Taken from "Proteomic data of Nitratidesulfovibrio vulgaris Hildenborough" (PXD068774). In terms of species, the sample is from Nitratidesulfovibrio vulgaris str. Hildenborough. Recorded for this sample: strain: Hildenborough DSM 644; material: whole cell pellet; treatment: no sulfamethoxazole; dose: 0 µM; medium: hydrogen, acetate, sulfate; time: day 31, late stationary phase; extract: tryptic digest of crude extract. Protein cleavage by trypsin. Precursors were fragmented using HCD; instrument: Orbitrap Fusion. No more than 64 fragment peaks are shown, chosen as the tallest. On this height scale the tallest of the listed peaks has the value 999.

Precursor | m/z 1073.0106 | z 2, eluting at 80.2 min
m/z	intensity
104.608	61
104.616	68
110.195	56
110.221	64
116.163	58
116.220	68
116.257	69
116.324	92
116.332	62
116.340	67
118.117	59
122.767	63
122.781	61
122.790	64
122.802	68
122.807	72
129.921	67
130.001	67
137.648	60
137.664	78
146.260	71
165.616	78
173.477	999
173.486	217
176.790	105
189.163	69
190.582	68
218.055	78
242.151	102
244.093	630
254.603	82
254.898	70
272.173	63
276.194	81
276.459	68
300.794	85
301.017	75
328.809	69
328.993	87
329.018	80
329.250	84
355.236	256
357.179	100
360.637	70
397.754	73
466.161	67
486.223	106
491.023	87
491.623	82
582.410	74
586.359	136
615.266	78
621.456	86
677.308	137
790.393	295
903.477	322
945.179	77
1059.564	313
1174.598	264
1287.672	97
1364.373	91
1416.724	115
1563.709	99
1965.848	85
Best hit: [+57.0215]-ADIEENELDGVLLC[+57.0215]GTSPR, probability 70%
Neutral mass: 2144.007 Da
Interpreted peaks:
104.608	61	?
104.616	68	?
110.195	56	?
110.221	64	?
116.163	58	?
116.220	68	?
116.257	69	?
116.324	92	?
116.332	62	?
116.340	67	?
118.117	59	?
122.767	63	?
122.781	61	?
122.790	64	?
122.802	68	?
122.807	72	?
129.921	67	?
130.001	67	?
137.648	60	?
137.664	78	?
146.260	71	?
165.616	78	?
173.477	999	?
173.486	217	?
176.790	105	?
189.163	69	?
190.582	68	?
218.055	78	?
242.151	102	?
244.093	630	b2
254.603	82	?
254.898	70	?
272.173	63	y2
276.194	81	?
276.459	68	?
300.794	85	?
301.017	75	?
328.809	69	?
328.993	87	?
329.018	80	?
329.250	84	?
355.236	256	?
357.179	100	b3
360.637	70	?
397.754	73	?
466.161	67	?
486.223	106	b4
491.023	87	?
491.623	82	?
582.410	74	?
586.359	136	?
615.266	78	b5
621.456	86	?
677.308	137	y6
790.393	295	y7
903.477	322	y8
945.179	77	?
1059.564	313	y10
1174.598	264	y11
1287.672	97	y12
1364.373	91	?
1416.724	115	y13
1563.709	99	?
1965.848	85	?